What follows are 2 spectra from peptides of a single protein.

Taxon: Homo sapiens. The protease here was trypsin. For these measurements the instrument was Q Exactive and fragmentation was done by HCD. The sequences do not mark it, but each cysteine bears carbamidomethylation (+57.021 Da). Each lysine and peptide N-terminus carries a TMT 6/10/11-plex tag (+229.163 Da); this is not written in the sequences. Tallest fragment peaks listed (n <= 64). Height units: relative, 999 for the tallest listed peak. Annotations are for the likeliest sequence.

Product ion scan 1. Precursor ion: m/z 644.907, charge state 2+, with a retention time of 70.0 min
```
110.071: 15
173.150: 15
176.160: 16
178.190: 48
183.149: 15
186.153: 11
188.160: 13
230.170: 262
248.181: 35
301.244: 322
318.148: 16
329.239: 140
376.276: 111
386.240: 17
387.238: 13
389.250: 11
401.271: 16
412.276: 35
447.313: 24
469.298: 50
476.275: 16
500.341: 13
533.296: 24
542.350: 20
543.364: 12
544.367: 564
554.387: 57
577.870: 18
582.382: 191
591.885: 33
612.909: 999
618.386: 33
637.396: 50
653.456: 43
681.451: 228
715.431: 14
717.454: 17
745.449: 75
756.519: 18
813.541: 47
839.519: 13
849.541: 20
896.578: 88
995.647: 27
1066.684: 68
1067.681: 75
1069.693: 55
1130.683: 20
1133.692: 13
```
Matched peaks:
376.276: y(1) +K
447.313: y(2) +A
544.367: y(3) +P
756.519: y(5) +LV
813.541: y(6) +G
329.239: b(1) +V
476.275: b(2) +M(+15.99)
533.296: b(3) +G
745.449: b(5) +LV
896.578: y(7)-CH4SO
412.276: b(2)-CH4SO
469.298: b(3)-CH4SO
582.382: b(4)-CH4SO
681.451: b(5)-CH4SO
849.541: b(7)-CH4SO
301.244: a(1)
717.454: a(5)
612.909: parent-CH4SO(2+)
318.148: int. M(+15.99)GL
230.170: tag ion
Proposed peptide: VM(+15.99)GLVPAK
Reliability: 0.99
Runners-up: none

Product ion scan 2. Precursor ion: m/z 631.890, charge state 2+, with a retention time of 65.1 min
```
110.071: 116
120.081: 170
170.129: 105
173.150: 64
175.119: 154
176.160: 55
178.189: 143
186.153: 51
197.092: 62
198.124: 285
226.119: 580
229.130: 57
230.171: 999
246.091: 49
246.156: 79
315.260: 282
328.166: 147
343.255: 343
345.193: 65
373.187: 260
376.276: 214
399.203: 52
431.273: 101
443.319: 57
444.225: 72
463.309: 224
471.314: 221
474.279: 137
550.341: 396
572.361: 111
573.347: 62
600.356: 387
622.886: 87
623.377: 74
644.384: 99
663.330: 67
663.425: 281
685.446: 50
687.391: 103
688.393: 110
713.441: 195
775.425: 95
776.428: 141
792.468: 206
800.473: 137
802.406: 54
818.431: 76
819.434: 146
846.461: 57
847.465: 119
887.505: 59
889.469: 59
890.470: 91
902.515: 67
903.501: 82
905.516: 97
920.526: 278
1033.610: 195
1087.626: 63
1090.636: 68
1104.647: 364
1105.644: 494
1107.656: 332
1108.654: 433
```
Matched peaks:
376.276: y(1) +K
463.309: y(2) +S
550.341: y(3) +S
663.425: y(4) +L
792.468: y(5) +E
920.526: y(6) +Q
343.255: b(1) +L
471.314: b(2) +Q
600.356: b(3) +E
713.441: b(4) +L
800.473: b(5) +S
887.505: b(6) +S
902.515: y(6)-H2O
903.501: y(6)-NH3
315.260: a(1)
443.319: a(2)
572.361: a(3)
685.446: a(4)
622.886: parent-H2O(2+)
623.377: parent-NH3(2+)
230.171: tag ion
Proposed peptide: LQELSSK
Reliability: 0.99
Runners-up: none

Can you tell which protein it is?
Fatty acid synthase (FASN, P49327).